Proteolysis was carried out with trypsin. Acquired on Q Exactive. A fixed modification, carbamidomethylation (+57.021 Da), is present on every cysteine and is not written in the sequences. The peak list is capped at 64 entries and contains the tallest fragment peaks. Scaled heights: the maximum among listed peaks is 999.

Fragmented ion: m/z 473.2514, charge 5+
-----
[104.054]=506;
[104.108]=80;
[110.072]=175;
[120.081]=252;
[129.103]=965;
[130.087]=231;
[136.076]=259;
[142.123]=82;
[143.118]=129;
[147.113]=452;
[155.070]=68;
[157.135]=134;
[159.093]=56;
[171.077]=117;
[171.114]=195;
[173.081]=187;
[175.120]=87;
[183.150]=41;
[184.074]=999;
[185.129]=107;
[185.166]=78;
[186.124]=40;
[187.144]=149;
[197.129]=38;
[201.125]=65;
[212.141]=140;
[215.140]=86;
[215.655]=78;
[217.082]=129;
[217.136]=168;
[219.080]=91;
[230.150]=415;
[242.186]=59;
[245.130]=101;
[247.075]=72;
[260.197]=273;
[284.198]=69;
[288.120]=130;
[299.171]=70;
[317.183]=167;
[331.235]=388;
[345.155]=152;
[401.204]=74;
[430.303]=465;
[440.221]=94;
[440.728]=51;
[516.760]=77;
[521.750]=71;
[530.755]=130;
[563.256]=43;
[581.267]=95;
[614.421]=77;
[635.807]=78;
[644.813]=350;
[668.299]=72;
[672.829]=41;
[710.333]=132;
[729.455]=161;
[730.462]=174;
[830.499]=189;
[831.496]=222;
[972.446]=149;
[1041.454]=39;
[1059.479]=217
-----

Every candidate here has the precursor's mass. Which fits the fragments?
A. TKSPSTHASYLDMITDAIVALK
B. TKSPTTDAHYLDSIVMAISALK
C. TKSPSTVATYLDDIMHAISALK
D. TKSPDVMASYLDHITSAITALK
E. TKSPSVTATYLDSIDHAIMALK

Select A (TKSPSTHASYLDMITDAIVALK). Series b and y, matched ions: 14 for A, 6 for B, 6 for C, 6 for D and 6 for E.

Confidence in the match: confident, 99%
Assigned peaks:
104.05	Imm-M
110.07	Imm-H
129.10	y1-H2O
130.09	y1-NH3
136.08	Imm-Y
143.12	internal VA-CO
147.11	y1
157.14	internal AI-CO
159.09	b3²⁺
171.11	internal VA
185.13	internal AI
187.14	internal IT-CO
197.13	internal IT-H2O
212.14	b2-H2O
215.14	internal IT
215.66	y4²⁺
217.08	internal TD
217.14	internal MI-CO
219.08	internal DM-CO
230.15	b2
242.19	y2-H2O
245.13	internal MI
247.08	internal DM
260.20	y2
284.20	internal AIV
288.12	internal TDA
299.17	b3-H2O
317.18	b3
331.24	y3
401.20	internal ITDA
430.30	y4
440.22	b9-H2O²⁺
521.75	b10-H2O²⁺
530.76	b10²⁺
581.27	internal PSTHAS
614.42	y6
635.81	b12-H2O²⁺
644.81	b12²⁺
710.33	b13²⁺
729.46	y7
830.50	y8